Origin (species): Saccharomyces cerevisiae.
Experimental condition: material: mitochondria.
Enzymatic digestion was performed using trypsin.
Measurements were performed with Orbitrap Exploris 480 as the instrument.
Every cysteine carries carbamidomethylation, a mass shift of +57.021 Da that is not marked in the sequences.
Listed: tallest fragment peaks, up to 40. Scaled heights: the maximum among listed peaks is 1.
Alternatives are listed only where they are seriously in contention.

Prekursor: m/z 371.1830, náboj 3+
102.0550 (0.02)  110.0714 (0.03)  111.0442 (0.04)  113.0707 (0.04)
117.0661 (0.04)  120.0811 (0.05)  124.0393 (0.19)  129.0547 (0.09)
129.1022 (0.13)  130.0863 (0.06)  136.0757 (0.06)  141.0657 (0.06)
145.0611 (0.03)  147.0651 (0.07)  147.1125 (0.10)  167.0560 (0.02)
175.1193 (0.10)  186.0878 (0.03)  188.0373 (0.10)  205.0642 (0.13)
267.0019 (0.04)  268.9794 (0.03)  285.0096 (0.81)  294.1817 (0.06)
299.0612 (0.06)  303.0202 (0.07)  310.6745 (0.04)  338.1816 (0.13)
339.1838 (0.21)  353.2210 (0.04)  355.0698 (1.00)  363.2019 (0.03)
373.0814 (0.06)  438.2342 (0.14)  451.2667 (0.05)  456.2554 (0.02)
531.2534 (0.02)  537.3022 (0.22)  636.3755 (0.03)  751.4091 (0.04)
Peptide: SGSEDSFVKR
Confidence: tentative, 50%
Ion assignments: 102.0550 imm E, 117.0661 a2, 120.0811 imm F, 145.0611 b2, 175.1193 y1, 636.3755 y5, 751.4091 y6